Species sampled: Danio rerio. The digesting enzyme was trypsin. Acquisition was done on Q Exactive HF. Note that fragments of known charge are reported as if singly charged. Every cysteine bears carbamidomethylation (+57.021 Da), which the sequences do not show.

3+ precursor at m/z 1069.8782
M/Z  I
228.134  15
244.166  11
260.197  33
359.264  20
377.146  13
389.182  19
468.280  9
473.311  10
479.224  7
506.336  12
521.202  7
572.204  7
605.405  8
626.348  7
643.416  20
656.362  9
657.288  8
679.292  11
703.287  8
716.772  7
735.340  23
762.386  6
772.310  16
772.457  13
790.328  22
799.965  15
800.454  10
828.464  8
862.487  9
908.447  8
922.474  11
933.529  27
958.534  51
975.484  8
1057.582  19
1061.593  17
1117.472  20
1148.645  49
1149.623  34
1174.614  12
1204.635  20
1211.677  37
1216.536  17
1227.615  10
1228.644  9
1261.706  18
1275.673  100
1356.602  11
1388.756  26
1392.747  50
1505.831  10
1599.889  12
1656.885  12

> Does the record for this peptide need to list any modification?
Yes, namely oxidation on M4.

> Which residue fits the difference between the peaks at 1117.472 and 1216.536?
The two peaks differ by 99.064; this matches valine (V), residue mass 99.068.

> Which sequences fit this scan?
  EPTM[Oxidation]DISPETVGTLSQIMLSQAQEVFVLK (0.99)

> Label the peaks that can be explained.
260.197 y2, 359.264 y3, 506.336 y4, 572.204 b5-H2O, 605.405 y5, 703.287 b6, 772.310 b7-H2O, 790.328 b7, 862.487 y7, 933.529 y8, 1061.593 y9, 1117.472 b10, 1148.645 y10, 1216.536 b11, 1261.706 y11, 1356.602 b13-H2O, 1392.747 y12, 1505.831 y13

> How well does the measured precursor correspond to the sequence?
Compared with the calculated m/z (1069.8770), the error amounts to +1.2 ppm.

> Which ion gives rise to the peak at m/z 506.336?
The m/z 506.336 peak is y4, meaning the last 4 residues (FVLK), charge 1+.

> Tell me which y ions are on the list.
y2, y3, y4, y5, y7, y8, y9, y10, y11, y12 and y13.